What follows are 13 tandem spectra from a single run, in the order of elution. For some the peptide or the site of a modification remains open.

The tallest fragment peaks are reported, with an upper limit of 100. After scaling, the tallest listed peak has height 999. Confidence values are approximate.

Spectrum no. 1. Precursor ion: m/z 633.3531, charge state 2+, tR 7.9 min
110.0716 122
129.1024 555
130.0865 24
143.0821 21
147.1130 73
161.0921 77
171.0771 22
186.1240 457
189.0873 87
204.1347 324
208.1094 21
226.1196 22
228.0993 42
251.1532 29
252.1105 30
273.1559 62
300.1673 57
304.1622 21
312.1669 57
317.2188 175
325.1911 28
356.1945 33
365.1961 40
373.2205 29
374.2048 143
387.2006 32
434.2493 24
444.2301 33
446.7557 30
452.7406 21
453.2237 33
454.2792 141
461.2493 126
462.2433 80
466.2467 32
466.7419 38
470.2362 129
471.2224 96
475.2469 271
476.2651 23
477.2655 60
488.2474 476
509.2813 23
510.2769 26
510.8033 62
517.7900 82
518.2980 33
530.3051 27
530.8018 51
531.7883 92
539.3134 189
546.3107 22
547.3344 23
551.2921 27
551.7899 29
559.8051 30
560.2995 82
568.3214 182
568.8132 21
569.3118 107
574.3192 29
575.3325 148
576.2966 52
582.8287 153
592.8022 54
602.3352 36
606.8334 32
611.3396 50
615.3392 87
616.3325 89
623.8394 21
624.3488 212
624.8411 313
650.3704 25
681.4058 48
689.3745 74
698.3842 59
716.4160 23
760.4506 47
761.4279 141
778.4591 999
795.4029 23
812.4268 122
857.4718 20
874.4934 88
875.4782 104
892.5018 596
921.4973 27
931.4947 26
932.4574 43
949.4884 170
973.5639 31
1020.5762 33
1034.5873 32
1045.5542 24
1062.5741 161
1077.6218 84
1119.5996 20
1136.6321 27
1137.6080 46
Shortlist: none found

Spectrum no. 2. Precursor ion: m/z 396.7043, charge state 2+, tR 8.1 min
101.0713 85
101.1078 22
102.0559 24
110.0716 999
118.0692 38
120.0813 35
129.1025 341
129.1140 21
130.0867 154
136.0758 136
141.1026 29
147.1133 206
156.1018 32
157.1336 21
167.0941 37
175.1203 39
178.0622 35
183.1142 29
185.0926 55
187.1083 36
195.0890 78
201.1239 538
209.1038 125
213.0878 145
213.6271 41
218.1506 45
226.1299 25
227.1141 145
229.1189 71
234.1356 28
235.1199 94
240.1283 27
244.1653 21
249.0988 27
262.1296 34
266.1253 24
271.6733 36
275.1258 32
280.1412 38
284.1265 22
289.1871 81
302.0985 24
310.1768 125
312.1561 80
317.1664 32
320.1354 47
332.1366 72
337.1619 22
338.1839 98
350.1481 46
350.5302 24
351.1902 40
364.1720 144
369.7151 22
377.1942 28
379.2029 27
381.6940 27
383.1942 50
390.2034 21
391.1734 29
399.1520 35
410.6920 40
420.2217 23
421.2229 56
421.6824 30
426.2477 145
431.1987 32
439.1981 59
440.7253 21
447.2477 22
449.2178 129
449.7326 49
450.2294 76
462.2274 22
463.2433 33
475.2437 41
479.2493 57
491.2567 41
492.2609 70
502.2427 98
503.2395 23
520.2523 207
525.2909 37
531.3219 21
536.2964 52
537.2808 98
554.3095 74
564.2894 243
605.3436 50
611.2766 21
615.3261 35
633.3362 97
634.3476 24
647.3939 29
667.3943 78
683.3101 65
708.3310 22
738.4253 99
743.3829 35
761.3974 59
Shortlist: unknown
Seems to contain ions of: HPDVALQHAAK (3+), giving y1 147.1133, y2 218.1506, b2 235.1199, y3 289.1871, b3 350.1481, y4 426.2477, b4 449.2178, b5 520.2523, b6 633.3362, y7 738.4253, b7 761.3974

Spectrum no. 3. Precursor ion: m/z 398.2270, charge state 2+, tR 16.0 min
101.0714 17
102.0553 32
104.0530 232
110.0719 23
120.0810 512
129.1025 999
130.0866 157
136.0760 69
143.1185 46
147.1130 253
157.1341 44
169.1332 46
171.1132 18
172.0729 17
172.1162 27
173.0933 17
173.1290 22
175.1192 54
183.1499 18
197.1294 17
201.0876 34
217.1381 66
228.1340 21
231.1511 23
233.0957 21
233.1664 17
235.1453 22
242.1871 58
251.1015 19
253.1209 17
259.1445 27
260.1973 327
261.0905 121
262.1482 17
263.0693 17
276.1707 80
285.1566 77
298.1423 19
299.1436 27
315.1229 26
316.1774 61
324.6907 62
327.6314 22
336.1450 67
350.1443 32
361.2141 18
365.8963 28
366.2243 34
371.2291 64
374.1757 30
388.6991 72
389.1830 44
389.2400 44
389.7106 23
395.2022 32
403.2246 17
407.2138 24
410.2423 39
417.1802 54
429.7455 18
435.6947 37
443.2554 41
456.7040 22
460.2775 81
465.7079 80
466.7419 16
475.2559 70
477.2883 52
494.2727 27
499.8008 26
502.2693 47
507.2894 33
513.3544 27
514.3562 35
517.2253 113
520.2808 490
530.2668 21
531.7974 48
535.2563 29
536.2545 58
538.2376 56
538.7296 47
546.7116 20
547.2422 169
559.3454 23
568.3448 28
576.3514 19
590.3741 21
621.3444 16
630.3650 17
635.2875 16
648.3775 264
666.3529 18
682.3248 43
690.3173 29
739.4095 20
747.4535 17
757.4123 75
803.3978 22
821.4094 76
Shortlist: unassigned
Seems to contain ions of: MLKDM[+15.9949]VAEIK (3+), giving y1 147.1130, y2 260.1973, y3 389.2400, y4 460.2775, y5 559.3454, b5 635.2875, y7 821.4094

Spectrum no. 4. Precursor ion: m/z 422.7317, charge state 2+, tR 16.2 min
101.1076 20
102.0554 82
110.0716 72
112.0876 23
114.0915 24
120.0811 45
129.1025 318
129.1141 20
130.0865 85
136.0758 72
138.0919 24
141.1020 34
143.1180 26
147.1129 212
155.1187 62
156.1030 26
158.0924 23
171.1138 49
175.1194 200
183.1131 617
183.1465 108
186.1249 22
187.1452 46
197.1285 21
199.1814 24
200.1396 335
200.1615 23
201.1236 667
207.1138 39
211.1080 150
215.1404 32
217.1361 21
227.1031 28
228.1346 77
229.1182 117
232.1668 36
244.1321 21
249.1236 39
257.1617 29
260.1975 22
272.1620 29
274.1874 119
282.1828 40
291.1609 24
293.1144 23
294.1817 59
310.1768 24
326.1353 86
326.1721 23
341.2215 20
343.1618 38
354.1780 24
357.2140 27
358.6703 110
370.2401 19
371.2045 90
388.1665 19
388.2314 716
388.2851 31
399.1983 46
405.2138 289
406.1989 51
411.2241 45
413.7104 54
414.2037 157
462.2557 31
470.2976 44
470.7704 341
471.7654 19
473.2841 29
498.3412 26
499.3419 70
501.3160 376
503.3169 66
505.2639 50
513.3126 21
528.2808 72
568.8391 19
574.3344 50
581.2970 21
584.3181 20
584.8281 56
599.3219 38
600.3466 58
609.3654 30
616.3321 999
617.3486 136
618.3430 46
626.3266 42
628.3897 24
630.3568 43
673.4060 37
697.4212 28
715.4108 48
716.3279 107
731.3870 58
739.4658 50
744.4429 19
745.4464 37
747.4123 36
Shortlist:
1) EVDINVR | good
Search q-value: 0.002
Residues the ladder does not order: none
Peak assignments:
a1 102.0554
imm. R-NH3 112.0876
imm. R 129.1141
y1-NH3 158.0924
y1 175.1194
internal IN-CO 200.1396
a2 201.1236
b2-H2O 211.1080
internal IN 228.1346
b2 229.1182
y2-NH3 257.1617
y2 274.1874
b3-H2O 326.1353
internal DIN 343.1618
y3-NH3 371.2045
y3 388.2314
y4 501.3160
y5-NH3 599.3219
y6 715.4108

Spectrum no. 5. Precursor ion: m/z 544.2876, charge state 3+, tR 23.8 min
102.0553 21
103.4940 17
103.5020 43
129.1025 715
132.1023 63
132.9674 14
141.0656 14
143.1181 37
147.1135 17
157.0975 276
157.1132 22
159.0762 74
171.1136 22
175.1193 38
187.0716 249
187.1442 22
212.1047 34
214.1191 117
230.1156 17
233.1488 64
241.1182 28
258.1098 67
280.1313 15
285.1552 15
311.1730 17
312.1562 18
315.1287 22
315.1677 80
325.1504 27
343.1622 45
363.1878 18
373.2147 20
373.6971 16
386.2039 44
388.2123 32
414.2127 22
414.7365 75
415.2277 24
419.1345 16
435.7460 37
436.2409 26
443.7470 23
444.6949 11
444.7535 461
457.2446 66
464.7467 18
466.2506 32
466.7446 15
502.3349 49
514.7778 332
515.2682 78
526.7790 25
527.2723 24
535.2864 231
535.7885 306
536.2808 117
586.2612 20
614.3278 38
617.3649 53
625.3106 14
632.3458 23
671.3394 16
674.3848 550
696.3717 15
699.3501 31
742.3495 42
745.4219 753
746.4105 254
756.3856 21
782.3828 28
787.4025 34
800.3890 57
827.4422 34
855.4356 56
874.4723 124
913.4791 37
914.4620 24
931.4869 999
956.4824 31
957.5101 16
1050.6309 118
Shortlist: unknown

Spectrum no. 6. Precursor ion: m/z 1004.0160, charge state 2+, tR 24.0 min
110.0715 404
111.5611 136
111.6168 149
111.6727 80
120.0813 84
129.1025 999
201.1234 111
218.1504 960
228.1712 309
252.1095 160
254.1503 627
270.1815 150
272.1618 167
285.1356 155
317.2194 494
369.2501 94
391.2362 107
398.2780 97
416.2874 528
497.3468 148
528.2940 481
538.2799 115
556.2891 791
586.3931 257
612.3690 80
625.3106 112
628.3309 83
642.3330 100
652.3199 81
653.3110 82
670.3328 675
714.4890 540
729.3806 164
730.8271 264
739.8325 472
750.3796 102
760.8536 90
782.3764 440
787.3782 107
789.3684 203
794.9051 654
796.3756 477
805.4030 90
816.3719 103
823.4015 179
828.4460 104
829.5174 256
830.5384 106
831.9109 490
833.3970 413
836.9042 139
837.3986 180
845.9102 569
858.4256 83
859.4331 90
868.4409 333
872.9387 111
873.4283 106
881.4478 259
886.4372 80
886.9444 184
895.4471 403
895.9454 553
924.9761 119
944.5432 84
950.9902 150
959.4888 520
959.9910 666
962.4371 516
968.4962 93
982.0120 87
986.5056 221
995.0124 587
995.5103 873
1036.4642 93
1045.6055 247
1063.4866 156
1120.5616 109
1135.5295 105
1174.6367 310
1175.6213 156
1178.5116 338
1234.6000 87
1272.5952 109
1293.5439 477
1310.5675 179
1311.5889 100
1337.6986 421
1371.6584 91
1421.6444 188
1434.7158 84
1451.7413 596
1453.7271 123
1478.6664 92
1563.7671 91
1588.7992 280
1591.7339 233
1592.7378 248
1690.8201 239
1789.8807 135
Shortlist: none found

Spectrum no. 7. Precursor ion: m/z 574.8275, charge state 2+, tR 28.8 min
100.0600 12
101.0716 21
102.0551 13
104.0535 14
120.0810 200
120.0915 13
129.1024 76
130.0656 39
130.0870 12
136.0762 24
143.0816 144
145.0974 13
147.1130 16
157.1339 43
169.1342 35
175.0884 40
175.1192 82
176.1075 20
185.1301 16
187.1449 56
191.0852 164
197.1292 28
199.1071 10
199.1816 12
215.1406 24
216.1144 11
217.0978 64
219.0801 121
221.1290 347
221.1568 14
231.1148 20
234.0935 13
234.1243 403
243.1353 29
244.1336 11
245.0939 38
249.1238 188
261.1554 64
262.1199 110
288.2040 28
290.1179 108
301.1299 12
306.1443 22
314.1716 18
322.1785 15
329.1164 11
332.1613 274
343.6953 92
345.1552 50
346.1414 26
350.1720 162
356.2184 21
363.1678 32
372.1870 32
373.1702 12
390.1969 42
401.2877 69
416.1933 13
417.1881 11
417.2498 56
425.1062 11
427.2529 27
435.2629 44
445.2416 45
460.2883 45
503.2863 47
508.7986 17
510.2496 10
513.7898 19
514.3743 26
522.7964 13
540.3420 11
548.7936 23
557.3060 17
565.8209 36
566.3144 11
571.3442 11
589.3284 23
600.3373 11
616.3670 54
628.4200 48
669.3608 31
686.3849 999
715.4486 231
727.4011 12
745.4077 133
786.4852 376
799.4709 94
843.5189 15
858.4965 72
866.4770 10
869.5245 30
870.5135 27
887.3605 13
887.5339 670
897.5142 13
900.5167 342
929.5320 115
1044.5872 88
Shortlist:
1) NFTASNIILR | firm
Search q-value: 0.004
Residues the ladder does not order: N1-F2
Peak assignments:
imm. F 120.0810
y1 175.1192
a2 234.1243
b2-NH3 245.0939
b2 262.1199
y2 288.2040
b3-H2O 345.1552
b3-NH3 346.1414
b3 363.1678
y3 401.2877
b4-H2O 416.1933
y8-H2O++ 435.2629
y9-H2O++ 508.7986
y4 514.3743
precursor-H2O++ 565.8209
precursor-NH3++ 566.3144
y5 628.4200
y6 715.4486
y7 786.4852
y8-H2O 869.5245
y8-NH3 870.5135
y8 887.5339
Probable second peptide in the scan: TFTIPETIAR (2+), giving b2 249.1238, b3 350.1720, y4 460.2883, y5 589.3284, y6 686.3849, y7 799.4709, y8 900.5167

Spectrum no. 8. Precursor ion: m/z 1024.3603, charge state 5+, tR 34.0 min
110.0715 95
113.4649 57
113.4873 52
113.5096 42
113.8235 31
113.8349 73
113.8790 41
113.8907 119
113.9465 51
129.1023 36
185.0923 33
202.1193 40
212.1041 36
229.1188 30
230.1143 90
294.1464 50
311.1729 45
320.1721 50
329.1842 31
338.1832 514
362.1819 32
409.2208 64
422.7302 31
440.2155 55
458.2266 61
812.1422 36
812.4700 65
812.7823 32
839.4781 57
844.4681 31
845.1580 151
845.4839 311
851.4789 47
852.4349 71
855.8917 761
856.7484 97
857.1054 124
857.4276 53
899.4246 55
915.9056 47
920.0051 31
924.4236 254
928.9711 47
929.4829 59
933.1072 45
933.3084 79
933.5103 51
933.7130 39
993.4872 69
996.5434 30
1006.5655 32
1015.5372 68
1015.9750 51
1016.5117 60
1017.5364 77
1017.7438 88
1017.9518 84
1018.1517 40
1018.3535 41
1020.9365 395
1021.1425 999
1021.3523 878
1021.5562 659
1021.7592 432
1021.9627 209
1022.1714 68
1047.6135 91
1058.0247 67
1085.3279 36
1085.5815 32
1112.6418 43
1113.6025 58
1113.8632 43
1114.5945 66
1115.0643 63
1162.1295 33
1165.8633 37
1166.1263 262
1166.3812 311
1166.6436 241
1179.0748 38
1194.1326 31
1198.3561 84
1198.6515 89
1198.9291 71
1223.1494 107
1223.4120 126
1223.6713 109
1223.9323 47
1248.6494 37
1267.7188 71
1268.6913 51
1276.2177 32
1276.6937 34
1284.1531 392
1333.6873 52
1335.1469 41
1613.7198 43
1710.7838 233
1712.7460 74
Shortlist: unknown

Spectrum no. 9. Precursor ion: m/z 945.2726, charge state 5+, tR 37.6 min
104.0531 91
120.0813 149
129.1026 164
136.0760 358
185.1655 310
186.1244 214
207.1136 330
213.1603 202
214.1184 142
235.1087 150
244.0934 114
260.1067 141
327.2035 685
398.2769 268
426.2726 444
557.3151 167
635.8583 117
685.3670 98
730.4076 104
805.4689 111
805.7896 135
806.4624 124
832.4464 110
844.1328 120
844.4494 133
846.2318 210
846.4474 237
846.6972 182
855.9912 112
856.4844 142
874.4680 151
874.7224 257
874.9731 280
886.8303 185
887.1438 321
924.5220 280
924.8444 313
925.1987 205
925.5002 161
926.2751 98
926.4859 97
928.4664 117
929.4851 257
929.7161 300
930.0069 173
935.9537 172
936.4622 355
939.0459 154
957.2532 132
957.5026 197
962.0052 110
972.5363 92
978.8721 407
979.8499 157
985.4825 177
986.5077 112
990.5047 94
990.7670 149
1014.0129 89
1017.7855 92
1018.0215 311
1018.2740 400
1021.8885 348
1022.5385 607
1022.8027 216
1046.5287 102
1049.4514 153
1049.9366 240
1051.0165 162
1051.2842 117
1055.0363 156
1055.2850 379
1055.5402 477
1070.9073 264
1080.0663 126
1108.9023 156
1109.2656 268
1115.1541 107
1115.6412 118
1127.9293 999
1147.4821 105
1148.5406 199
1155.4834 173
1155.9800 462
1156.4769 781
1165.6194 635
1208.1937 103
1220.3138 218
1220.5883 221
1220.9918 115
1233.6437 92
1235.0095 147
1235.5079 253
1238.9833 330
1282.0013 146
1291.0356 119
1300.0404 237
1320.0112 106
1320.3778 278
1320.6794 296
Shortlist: unassigned

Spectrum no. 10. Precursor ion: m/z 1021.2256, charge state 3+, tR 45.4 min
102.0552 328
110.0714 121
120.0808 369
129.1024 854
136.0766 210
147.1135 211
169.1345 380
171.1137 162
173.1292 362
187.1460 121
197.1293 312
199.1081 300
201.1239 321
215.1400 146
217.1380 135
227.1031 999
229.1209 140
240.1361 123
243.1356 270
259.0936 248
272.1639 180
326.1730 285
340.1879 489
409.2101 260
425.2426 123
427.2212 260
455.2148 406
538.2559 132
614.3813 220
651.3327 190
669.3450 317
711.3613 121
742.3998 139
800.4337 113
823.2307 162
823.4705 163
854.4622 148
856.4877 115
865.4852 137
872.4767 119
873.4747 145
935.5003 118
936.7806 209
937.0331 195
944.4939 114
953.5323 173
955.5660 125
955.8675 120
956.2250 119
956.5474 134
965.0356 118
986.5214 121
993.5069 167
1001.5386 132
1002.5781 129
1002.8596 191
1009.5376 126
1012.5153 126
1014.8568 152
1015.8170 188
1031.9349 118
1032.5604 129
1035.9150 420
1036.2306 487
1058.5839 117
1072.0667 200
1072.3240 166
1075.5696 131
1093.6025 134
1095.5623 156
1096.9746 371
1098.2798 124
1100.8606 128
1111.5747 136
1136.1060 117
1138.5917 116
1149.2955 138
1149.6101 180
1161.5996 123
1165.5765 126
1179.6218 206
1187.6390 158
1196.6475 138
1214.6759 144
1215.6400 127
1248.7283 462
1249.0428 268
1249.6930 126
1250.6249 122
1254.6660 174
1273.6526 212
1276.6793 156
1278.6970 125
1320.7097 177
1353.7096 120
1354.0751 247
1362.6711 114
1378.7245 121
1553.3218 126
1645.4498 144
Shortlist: no peptide assigned

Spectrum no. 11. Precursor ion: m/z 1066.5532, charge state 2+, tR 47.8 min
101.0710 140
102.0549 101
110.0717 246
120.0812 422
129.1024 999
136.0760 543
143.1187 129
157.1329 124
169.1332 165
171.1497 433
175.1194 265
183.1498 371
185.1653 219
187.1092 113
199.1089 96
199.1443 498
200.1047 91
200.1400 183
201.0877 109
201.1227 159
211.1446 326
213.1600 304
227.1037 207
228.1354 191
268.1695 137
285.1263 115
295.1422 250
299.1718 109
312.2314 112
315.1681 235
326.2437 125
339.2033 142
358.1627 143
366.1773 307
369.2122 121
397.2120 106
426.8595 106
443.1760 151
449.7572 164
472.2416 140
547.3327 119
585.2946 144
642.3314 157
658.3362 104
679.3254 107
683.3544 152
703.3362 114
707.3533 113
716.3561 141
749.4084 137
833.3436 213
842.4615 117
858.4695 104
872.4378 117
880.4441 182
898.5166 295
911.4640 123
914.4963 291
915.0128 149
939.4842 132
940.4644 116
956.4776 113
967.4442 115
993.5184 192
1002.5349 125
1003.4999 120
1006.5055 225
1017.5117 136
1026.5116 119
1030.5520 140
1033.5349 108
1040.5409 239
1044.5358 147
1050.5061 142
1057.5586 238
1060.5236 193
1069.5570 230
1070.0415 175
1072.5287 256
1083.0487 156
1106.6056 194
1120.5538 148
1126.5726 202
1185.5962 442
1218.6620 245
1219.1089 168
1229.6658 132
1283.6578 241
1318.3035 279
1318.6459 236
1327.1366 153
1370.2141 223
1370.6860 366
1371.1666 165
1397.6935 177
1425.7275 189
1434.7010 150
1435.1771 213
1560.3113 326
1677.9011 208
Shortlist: unknown

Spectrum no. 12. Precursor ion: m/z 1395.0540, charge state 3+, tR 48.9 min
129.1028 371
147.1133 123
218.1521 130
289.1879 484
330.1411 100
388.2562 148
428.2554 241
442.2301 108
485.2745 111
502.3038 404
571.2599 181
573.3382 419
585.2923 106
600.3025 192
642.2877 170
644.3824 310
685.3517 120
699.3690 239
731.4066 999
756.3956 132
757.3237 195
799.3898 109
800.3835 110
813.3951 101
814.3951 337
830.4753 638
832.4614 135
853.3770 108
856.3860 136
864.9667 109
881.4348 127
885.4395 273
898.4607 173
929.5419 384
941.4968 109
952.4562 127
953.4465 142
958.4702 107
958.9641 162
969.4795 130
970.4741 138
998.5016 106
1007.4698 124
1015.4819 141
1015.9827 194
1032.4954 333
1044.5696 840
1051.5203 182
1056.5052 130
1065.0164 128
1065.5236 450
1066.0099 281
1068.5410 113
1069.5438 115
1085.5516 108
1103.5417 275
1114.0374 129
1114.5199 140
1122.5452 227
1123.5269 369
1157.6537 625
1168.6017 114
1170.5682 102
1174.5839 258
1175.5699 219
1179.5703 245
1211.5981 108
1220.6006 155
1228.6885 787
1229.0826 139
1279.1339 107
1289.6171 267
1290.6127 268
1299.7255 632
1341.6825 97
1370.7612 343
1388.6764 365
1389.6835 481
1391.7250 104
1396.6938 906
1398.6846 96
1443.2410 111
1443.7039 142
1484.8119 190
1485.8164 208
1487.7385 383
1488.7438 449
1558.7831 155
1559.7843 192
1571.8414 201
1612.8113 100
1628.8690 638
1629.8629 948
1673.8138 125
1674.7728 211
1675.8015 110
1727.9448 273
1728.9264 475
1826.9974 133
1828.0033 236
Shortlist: no reliable match

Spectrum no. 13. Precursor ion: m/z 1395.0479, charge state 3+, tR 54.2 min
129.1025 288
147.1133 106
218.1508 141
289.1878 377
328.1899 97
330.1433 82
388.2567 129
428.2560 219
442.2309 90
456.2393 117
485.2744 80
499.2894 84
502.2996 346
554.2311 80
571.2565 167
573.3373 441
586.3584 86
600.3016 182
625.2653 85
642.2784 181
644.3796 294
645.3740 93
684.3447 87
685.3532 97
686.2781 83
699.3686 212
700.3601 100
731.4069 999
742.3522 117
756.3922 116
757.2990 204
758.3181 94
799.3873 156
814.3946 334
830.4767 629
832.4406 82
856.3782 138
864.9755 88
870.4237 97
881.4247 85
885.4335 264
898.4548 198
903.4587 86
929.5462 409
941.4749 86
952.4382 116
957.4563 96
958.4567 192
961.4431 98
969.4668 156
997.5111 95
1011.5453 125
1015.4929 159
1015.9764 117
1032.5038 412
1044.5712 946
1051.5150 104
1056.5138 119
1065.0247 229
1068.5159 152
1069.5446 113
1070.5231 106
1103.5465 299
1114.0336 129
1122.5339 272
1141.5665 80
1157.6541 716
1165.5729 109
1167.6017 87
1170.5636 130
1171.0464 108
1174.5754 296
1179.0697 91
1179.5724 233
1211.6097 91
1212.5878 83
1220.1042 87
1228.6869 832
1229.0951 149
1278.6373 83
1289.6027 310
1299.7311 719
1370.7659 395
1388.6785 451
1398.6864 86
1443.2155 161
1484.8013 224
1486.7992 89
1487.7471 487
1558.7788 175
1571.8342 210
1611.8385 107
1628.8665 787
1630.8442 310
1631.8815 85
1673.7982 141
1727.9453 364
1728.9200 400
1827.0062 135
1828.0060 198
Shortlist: no reliable match

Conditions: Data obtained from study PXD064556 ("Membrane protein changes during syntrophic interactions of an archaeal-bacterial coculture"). Species listed for the study: Nitratidesulfovibrio vulgaris str. Hildenborough and Methanococcus maripaludis S2. The sample: treatment: monoculture; material: whole cells; medium: CCMA medium, anaerobic, 37 °C; time: stationary phase. Peptides were generated by digestion with trypsin. Acquired on Orbitrap Exploris 480 with HCD.